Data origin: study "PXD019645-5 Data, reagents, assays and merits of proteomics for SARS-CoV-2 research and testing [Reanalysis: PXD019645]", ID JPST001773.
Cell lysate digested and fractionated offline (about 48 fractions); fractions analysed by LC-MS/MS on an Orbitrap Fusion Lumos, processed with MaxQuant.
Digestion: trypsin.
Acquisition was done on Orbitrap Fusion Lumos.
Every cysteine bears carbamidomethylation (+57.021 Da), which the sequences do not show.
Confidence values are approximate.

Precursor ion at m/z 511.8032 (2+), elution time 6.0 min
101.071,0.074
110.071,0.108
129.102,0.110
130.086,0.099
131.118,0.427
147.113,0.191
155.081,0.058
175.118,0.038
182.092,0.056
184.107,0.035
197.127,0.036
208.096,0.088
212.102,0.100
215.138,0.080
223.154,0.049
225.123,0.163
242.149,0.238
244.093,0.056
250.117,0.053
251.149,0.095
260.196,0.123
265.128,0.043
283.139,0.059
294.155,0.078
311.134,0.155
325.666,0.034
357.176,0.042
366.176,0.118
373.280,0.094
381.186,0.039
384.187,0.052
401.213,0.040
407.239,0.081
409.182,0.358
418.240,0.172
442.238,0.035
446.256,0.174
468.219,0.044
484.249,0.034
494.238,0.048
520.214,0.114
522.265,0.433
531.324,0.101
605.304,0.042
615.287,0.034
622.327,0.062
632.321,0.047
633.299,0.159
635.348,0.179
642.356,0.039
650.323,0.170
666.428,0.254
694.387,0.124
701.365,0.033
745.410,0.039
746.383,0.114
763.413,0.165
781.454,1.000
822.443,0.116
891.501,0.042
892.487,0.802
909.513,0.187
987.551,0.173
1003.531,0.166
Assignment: LQDGVHIIK (99%)
PTMs: none | Elemental formula: C46H79N13O13 | Monoisotopic mass: 1021.5920 Da | Neutral mass: 1021.592 Da | Residues whose order the peaks leave open: G4-H6
Explained peaks:
781.454	y7
892.487	y8-NH3
409.182	internal-DGVH
666.428	y6
242.149	b2
147.113	y1
909.513	y8
446.256	y8-H2O²⁺
650.323	b6
763.413	b7
225.123	b2-NH3
633.299	b6-NH3
260.196	y2
746.383	b7-NH3
129.102	y1-H2O
110.071	H immonium
130.086	y1-NH3
251.149	internal-HI
373.280	y3
407.239	internal-GVHI
294.155	internal-GVH
101.071	Q immonium
622.327	a6
244.093	internal-QD
223.154	internal-HI-CO
891.501	y8-H2O
357.176	b3
325.666	b6²⁺